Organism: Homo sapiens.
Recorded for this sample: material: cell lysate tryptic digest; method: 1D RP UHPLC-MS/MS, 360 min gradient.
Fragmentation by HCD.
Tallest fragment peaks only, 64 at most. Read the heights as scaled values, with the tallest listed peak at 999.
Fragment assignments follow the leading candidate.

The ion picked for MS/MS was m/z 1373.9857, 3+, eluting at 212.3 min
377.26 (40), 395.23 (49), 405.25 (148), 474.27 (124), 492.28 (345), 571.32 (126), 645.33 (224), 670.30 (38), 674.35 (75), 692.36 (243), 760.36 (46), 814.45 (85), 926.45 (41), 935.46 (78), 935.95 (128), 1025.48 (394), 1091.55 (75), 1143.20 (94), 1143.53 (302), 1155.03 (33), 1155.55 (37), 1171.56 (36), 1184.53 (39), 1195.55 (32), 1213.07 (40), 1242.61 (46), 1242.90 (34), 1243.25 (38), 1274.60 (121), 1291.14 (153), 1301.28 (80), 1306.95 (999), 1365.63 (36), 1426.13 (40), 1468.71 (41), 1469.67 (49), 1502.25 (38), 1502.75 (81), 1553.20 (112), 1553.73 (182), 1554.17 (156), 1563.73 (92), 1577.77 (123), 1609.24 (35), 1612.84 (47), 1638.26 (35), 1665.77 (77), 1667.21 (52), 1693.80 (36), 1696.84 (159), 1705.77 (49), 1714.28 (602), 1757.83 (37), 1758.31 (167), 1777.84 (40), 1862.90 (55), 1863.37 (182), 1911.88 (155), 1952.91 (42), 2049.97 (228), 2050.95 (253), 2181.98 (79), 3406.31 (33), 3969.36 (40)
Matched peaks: int(PPLS) (395.23) | int(PPPL) (405.25) | int(PPPLS) (492.28) | y6 (645.33) | int(PAEEDK) (670.30) | b7-H2O (674.35) | b7 (692.36) | y7 (760.36) | y18²⁺ (1025.48) | y10 (1091.55) | y20²⁺ (1155.03) | y35³⁺ (1274.60) | y36³⁺ (1306.95) | y28²⁺ (1553.20) | y14 (1577.77) | y30²⁺ (1665.77) | y31-NH3²⁺ (1705.77) | y31²⁺ (1714.28) | y32²⁺ (1757.83) | y34²⁺ (1862.90) | y17 (1952.91) | y18 (2049.97)
What it could be:
#1 EAPPPLSPPQPASPAEEDKMPPYDEQTQAFIDAAQEAR as its M+1 isotope: high
Modifications: none
Elemental formula: C180H272N46O63S
Explained intensity: 53%
Taxon: Homo sapiens
Precursor neutral mass: 4118.935 Da (M+1 peak)